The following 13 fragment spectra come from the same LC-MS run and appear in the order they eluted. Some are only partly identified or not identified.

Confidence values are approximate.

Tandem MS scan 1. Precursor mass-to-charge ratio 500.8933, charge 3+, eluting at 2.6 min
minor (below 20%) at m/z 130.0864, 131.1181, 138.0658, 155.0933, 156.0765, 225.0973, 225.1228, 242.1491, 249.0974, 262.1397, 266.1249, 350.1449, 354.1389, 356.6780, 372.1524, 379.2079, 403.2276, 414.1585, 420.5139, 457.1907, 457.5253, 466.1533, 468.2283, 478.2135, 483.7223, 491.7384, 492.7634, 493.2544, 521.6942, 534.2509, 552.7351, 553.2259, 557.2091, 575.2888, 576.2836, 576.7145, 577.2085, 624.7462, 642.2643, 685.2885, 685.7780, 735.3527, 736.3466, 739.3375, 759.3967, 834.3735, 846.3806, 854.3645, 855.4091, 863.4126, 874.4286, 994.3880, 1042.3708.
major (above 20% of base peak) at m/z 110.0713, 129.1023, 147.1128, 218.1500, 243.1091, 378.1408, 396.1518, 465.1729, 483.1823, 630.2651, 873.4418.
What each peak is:
ion	m/z
y1 +K	147.1128
y2 +A	218.1500
y5 +SND	534.2509
y7 +YH	834.3735
y10++ +HQC[+57.0215]	630.2651
y10+++	420.5139
b2 +IQ	242.1491
b3 +H	379.2079
b10++	642.2643
y1-H2O	129.1023
y1-NH3	130.0864
y9-H2O++	552.7351
y9-NH3++	553.2259
y11-H2O++	685.2885
y11-NH3++	685.7780
b2-NH3	225.1228
H immonium	110.0713
Best hit: IQHQC[+57.0215]YHSNDAK
ID confidence: high
Could also be: n/a
Share of listed intensity explained: 33%

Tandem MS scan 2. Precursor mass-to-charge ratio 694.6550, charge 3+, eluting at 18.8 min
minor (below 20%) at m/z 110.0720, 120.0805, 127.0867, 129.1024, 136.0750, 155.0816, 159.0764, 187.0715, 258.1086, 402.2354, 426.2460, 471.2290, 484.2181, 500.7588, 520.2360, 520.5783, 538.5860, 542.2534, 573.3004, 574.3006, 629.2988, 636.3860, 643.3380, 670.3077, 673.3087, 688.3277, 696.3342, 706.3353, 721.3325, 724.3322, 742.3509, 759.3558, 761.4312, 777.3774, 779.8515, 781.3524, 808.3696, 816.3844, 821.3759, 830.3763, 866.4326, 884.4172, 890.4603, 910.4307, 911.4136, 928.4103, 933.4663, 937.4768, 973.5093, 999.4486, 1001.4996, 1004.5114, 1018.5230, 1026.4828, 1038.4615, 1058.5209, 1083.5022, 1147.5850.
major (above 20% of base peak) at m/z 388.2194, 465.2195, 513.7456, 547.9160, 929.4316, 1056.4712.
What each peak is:
ion	m/z
y4	388.2194
y6 +GQ	573.3004
y7 +D	688.3277
y8 +A	759.3558
y9 +G	816.3844
y10 +P[+15.9949]	929.4316
y10++	465.2195
y11 +P	1026.4828
y11++	513.7456
y12 +G	1083.5022
y12++	542.2534
y20++	884.4172
b2 +GE	187.0715
b3 +A	258.1086
b9	724.3322
b10 +G	781.3524
b11 +F	928.4103
b12 +A	999.4486
b13 +G	1056.4712
y1-H2O	129.1024
y7-H2O	670.3077
y10-H2O	911.4136
y16-H2O++	706.3353
b13-H2O	1038.4615
a2	159.0764
a9	696.3342
int. GP-CO	127.0867
int. GP	155.0816
F immonium	120.0805
Best hit: GEAGPSGPAGFAGPP[+15.9949]GADGQP[+15.9949]GAK
ID confidence: medium
Could also be: n/a

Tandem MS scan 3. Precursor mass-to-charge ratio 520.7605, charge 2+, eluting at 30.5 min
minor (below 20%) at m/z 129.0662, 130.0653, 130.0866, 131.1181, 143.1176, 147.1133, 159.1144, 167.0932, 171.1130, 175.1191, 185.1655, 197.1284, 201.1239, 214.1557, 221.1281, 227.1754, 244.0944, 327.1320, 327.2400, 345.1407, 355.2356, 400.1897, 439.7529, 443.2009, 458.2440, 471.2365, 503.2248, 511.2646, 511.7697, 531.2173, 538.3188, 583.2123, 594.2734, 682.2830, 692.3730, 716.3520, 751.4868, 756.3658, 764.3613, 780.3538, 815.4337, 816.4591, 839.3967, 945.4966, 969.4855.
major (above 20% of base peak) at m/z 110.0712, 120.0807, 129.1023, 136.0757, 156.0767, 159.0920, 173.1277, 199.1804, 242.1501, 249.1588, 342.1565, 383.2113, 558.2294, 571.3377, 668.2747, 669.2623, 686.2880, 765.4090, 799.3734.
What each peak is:
ion	m/z
y1 +H	156.0767
y2 +W	342.1565
y3 +T	443.2009
y4 +D	558.2294
y5 +Q	686.2880
y6 +I	799.3734
y6++	400.1897
y8 +GI	969.4855
b2 +AG	129.0662
b3 +I	242.1501
b4 +I	355.2356
y5-H2O	668.2747
y5-NH3	669.2623
a3	214.1557
a4	327.2400
int. GI-CO	143.1176
int. GI	171.1130
int. II-CO	199.1804
int. II	227.1754
int. QD	244.0944
int. QDT-H2O	327.1320
int. QDT	345.1407
int. QDTW	531.2173
H immonium	110.0712
W immonium	159.0920
Best hit: AGIIQDTWH
ID confidence: high
Could also be: n/a
Share of listed intensity explained: 58%

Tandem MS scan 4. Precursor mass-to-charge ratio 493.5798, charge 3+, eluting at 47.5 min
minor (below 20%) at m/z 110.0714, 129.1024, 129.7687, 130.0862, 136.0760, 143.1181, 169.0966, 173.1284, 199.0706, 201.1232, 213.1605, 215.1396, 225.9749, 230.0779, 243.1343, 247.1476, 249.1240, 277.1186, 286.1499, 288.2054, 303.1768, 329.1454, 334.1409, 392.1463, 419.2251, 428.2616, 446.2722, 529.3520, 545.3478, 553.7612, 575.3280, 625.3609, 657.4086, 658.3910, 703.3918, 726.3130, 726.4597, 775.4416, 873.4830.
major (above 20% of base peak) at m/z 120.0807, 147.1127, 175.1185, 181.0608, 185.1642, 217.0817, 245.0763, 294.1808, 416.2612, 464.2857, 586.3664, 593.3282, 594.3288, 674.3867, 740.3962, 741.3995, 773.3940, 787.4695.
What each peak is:
ion	m/z
y1 +R	175.1185
y2 +Q	303.1768
y3 +I	416.2612
y4 +L	529.3520
y5 +G	586.3664
y6 +A	657.4086
y8 +DT	873.4830
b2 +ND	230.0779
b3 +V	329.1454
y2-NH3	286.1499
int. FED	392.1463
F immonium	120.0807
Best hit: NDVFEDTAGLIQR selected as M+1
ID confidence: high
Could also be: n/a
Share of listed intensity explained: 24%

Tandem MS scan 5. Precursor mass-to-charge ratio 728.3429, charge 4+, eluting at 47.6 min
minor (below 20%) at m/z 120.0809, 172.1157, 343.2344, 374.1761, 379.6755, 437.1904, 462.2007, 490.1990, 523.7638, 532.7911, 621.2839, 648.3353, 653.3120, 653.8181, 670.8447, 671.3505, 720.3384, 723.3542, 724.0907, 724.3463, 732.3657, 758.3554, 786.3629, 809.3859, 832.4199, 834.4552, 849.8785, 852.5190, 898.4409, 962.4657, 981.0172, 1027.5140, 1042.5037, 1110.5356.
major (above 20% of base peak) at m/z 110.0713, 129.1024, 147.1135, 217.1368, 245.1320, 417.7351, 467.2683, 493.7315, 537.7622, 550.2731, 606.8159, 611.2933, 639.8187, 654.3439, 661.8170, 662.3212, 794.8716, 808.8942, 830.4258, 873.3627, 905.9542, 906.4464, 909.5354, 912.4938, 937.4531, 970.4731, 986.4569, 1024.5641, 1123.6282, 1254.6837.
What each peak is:
ion	m/z
y1 +K	147.1135
y6	621.2839
y7 +H	758.3554
y7++	379.6755
y8 +D	873.3627
y8++	437.1904
y9 +L	986.4569
y9++	493.7315
y10++ +L	550.2731
y11++ +L	606.8159
y12++ +Q	670.8447
y14++ +PC[+47.9847]	794.8716
b8	937.4531
b9++ +H	537.7622
b10++ +F	611.2933
b11++ +T	661.8170
b14++ +PC[+47.9847]Q	849.8785
y1-H2O	129.1024
y14-NH3++	786.3629
b11-NH3++	653.3120
p-NH3++++	724.0907
int. PC[+47.9847]QL	490.1990
H immonium	110.0713
F immonium	120.0809
b11-NH3++ M+1	653.8181
b11++ M+1	662.3212
y12++ M+1	671.3505
p-NH3++++ M+1	724.3463
Best hit: RFEAVYGNHFTPC[+47.9847]QLLLDHANDSSK
ID confidence: fairly high
Could also be: n/a
Share of listed intensity explained: 46%

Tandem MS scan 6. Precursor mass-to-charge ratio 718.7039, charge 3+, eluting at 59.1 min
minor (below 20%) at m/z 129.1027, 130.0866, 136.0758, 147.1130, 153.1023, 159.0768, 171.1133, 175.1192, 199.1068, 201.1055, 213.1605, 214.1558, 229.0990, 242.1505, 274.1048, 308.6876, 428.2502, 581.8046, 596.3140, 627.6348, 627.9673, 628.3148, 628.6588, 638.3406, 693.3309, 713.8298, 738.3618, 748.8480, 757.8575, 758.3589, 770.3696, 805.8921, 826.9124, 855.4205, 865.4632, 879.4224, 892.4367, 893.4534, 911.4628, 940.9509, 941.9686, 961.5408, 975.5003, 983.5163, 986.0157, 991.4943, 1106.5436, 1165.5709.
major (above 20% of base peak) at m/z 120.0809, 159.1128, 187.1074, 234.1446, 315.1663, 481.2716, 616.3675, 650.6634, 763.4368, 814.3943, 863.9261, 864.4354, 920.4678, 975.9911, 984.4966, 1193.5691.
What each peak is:
ion	m/z
y1 +K	147.1130
y2 +S	234.1446
y6	616.3675
y6++	308.6876
y7 +F	763.4368
y9 +PT	961.5408
y9++	481.2716
y14++	757.8575
y15++ +L	814.3943
y16++ +V	863.9261
y18++ +QL	984.4966
b2 +SV	187.1074
b3 +Q	315.1663
b4 +L	428.2502
b8	920.4678
b10 +EG	1106.5436
b11 +S	1193.5691
y1-H2O	129.1027
y1-NH3	130.0866
y14-H2O++	748.8480
y15-NH3++	805.8921
y16-NH3++	855.4205
y17-H2O++	911.4628
y18-H2O++	975.5003
y18-NH3++	975.9911
a2	159.1128
a11	1165.5709
int. PT-CO	171.1133
int. PT	199.1068
int. LV	213.1605
int. QL-CO	214.1558
int. QL	242.1505
int. EGS	274.1048
F immonium	120.0809
y14++ M+1	758.3589
y16++ M+1	864.4354
Best hit: SVQLVLEEEGSPTFPATISK, carrying a sodium ion in place of a proton (+21.982 Da) at an undetermined site
ID confidence: fairly high
Could also be: n/a

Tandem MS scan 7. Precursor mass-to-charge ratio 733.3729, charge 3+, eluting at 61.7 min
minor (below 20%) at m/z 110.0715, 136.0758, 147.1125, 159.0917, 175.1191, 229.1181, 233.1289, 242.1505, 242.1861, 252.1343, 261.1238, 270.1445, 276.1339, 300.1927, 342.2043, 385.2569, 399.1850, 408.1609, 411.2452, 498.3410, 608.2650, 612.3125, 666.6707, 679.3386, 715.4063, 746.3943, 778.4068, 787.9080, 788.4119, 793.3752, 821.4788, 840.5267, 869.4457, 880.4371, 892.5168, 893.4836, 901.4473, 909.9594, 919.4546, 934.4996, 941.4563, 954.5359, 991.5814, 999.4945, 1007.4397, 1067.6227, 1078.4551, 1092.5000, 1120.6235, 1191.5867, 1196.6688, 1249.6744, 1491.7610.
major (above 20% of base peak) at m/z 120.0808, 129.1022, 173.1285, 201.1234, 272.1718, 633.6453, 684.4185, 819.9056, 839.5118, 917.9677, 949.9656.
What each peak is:
ion	m/z
y1 +R	175.1191
y2 +P	272.1718
y3 +L	385.2569
y4 +L	498.3410
y5 +W	684.4185
y6 +H	821.4788
y6++	411.2452
y7 +A	892.5168
y8 +V	991.5814
y9 +E	1120.6235
y10 +E	1249.6744
y12 +NQ	1491.7610
y12++	746.3943
y13++ +M[+15.9949]	819.9056
y14++ +Y	901.4473
y15++ +P	949.9656
y15+++	633.6453
y16++ +V	999.4945
y16+++	666.6707
b2 +SL	201.1234
b3 +V	300.1927
y13-CH4SO++	787.9080
y14-CH4SO++	869.4457
y15-CH4SO++	917.9677
y15-NH3++	941.4563
a2	173.1285
int. EV	229.1181
int. PY-CO	233.1289
int. PY	261.1238
int. PYM[+15.9949]	408.1609
H immonium	110.0715
Y immonium	136.0758
W immonium	159.0917
y13-CH4SO++ M+1	788.4119
Best hit: SLVPYM[+15.9949]NQEEVAHWLLPR
ID confidence: high
Could also be: n/a
Share of listed intensity explained: 68%

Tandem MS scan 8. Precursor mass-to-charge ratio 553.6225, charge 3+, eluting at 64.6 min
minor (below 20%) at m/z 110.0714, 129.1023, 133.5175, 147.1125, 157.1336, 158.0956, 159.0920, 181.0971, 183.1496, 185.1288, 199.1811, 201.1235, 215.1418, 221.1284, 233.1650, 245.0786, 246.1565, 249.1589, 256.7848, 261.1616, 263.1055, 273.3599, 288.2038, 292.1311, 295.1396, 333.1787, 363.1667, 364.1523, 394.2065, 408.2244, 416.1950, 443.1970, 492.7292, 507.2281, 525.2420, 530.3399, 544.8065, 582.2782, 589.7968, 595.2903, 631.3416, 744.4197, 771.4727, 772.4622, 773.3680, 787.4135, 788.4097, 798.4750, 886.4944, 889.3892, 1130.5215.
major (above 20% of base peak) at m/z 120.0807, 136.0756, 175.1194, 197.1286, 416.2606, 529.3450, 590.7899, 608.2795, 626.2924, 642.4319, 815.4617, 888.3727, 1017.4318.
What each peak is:
ion	m/z
y1 +R	175.1194
y2 +A	246.1565
y4 +GI	416.2606
y5 +L	529.3450
y6 +I	642.4319
y7 +E	771.4727
y8 +D	886.4944
b5	525.2420
b6 +T	626.2924
b7 +F	773.3680
b8 +D	888.3727
b9 +E	1017.4318
b10 +I	1130.5215
b5-H2O	507.2281
b6-H2O	608.2795
int. IA-CO	157.1336
int. IA	185.1288
int. VT	201.1235
int. DE	245.0786
int. FD	263.1055
int. TFD	364.1523
H immonium	110.0714
F immonium	120.0807
Best hit: H[+57.0215]SGSVTFDEILGIAR
ID confidence: very low
Could also be: [+57.0215]-HSGSVTFDEILGIAR (very low)
Positional isomers that this scan does not fully resolve.

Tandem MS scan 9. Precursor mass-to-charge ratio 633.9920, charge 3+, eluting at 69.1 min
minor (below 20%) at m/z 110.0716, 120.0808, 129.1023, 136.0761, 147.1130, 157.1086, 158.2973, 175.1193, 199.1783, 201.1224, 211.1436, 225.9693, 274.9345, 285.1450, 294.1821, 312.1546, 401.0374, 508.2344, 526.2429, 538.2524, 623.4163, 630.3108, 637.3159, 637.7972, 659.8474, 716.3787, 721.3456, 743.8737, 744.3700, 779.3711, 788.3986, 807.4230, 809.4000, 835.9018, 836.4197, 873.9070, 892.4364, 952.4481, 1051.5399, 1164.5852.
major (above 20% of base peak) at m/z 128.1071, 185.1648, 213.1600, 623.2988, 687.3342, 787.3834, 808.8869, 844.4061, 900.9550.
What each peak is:
ion	m/z
y1 +R	175.1193
y4 +YGM	526.2429
y5 +P	623.2988
y5++	312.1546
y11++	637.7972
y12++ +V	687.3342
y13++ +I	743.8737
y14++ +S	787.3834
y15++ +N	844.4061
y16++ +L	900.9550
b2 +VL	213.1600
b11	1164.5852
y1-H2O	157.1086
y4-H2O	508.2344
y15-NH3++	835.9018
y16-NH3++	892.4364
a2	185.1648
int. SI	201.1224
int. IP	211.1436
Y immonium	136.0761
y13++ M+1	744.3700
Best hit: VLNSIVSSLDNIPYGMR and a sodium ion in place of a proton (+21.982 Da), position not fixed by the fragments
ID confidence: fairly high
Could also be: n/a

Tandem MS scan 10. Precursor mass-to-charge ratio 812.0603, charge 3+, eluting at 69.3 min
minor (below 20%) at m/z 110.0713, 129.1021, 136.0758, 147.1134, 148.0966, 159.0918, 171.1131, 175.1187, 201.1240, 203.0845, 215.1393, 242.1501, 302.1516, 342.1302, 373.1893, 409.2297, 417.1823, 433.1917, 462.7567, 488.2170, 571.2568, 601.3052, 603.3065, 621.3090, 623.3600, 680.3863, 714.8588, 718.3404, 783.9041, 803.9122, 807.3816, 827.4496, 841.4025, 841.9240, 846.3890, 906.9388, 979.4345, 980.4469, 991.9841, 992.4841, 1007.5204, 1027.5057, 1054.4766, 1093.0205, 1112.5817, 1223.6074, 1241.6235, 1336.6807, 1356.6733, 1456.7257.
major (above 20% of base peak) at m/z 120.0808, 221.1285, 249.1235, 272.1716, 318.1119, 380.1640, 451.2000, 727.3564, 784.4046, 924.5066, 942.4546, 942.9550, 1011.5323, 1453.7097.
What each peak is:
ion	m/z
y1 +R	175.1187
y2 +P	272.1716
y3 +H	409.2297
y5 +TI	623.3600
y6 +G	680.3863
y7 +F	827.4496
y8 +P	924.5066
y8++	462.7567
y9 +S	1011.5323
y10 +T	1112.5817
y11 +E	1241.6235
y12 +D	1356.6733
y13 +P	1453.7097
y13++	727.3564
y14++ +L	783.9041
y15++ +D	841.4025
y16++ +M	906.9388
y17++ +A	942.4546
y18++ +V	991.9841
y19++ +A	1027.5057
y20++ +M	1093.0205
b2 +TF	249.1235
b3 +M	380.1640
b4 +A	451.2000
b6 +VA	621.3090
b9 +MDL	980.4469
y11-H2O	1223.6074
y13-H2O++	718.3404
b4-H2O	433.1917
a2	221.1285
int. AV	171.1131
int. MA	203.0845
int. TI	215.1393
int. AVA	242.1501
int. MAV	302.1516
int. AMD	318.1119
int. PDE	342.1302
int. MAVA	373.1893
int. VAMD	417.1823
H immonium	110.0713
F immonium	120.0808
y14++ M+1	784.4046
y17++ M+1	942.9550
y18++ M+1	992.4841
Best hit: TFMAVAMDLPDETSPFGTIHPR selected as M+1
ID confidence: high
Could also be: n/a
Share of listed intensity explained: 84%

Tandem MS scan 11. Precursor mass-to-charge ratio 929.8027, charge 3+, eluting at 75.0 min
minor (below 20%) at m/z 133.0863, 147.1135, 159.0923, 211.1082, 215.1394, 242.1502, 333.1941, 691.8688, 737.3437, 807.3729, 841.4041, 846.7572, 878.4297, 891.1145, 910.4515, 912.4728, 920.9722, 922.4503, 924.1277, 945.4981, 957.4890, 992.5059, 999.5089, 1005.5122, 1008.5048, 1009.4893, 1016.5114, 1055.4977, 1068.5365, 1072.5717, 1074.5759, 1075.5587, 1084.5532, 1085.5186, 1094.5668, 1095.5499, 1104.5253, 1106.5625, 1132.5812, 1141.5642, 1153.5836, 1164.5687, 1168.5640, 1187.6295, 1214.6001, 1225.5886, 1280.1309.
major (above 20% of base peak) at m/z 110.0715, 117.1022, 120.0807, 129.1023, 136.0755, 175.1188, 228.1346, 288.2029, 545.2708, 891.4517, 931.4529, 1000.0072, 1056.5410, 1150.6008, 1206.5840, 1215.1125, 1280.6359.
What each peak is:
ion	m/z
y1 +R	175.1188
y2 +I	288.2029
y9	1074.5759
y17++	999.5089
y21++	1214.6001
y22++ +M	1280.1309
b2 +VQ	228.1346
b2-NH3	211.1082
H immonium	110.0715
y17++ M+1	1000.0072
y22++ M+1	1280.6359
Best hit: VQMESTLSEEQLSHLETLLQSDIR selected as M+1
ID confidence: fairly high
Could also be: n/a
Share of listed intensity explained: 32%

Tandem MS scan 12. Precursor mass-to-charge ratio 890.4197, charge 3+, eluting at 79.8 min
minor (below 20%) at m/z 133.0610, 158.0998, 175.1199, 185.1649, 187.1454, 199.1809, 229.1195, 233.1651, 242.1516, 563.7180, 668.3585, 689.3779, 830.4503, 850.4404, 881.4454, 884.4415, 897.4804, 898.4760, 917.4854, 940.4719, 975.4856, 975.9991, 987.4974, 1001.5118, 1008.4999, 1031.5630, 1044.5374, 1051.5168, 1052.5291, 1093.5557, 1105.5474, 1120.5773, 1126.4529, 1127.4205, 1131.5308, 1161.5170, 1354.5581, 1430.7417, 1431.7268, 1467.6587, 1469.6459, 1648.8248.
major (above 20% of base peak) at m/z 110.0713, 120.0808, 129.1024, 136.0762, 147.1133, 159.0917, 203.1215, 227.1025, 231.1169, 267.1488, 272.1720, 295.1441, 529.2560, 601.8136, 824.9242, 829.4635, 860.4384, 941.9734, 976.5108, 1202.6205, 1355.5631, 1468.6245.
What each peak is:
ion	m/z
y1 +R	175.1199
y4 +PPC[+57.0215]	529.2560
y7 +HAI	850.4404
y14	1648.8248
y14++	824.9242
y15++ +A	860.4384
y16++ +Y	941.9734
b2 +FF	295.1441
a2	267.1488
H immonium	110.0713
F immonium	120.0808
Y immonium	136.0762
Best hit: FFLC[+57.0215]SMYAPVC[+57.0215]TVLEHAIPPC[+57.0215]R selected as M+1
ID confidence: fairly high
Could also be: n/a
Share of listed intensity explained: 29%

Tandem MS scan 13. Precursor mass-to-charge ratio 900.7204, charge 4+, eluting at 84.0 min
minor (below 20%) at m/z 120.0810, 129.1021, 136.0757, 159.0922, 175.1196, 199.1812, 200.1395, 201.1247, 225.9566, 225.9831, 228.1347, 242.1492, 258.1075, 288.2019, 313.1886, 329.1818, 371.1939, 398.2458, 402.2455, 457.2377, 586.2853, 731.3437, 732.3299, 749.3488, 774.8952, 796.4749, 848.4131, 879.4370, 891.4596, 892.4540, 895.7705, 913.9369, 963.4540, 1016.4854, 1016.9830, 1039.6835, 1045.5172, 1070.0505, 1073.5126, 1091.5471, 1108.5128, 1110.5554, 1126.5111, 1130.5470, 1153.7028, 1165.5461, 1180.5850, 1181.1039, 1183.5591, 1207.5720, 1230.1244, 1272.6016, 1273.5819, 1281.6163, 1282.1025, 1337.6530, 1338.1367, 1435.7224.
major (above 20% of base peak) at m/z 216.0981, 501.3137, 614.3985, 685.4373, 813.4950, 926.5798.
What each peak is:
ion	m/z
y1 +R	175.1196
y2 +L	288.2019
y3 +N	402.2455
y4 +V	501.3137
y5 +I	614.3985
y6 +A	685.4373
y7 +Q	813.4950
y8 +I	926.5798
y10 +NI	1153.7028
b2 +SQ	216.0981
b3 +I	329.1818
b4 +Q	457.2377
b5 +E	586.2853
b6 +Y	749.3488
b7 +V	848.4131
b8 +D	963.4540
b9 +Y	1126.5111
b19++	1016.4854
b25++	1337.6530
y7-NH3	796.4749
b6-H2O	731.3437
b6-NH3	732.3299
b9-H2O	1108.5128
b24-NH3++	1272.6016
int. VQ-CO	200.1395
int. VQ	228.1347
int. QI	242.1492
int. QE	258.1075
int. IQA	313.1886
int. IQE	371.1939
Y immonium	136.0757
b19++ M+1	1016.9830
Best hit: SQIQEYVDYN[+0.9840]GGAGVQHIALNTSNIIQAIVNLR
ID confidence: low
Could also be: SQIQEYVDYNGGAGVQHIALNTSNIIQAIVNLR selected as M+1 (very low); SQIQEYVDYNGGAGVQHIALN[+0.9840]TSNIIQAIVNLR (very low)
The 1 Da shift has two readings: isotope or deamidation.

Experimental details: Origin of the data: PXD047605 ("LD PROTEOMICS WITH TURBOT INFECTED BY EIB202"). The sample originates from Scophthalmus maximus. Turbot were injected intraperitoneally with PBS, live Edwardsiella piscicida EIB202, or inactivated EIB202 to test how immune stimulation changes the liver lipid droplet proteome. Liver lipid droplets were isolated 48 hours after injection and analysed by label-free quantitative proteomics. Recorded for this sample: material: liver lipid droplets; time: 48 hours post-injection; treatment: PBS injection (control). Enzyme: trypsin. For these measurements the instrument was Q Exactive HF and fragmentation was done by HCD.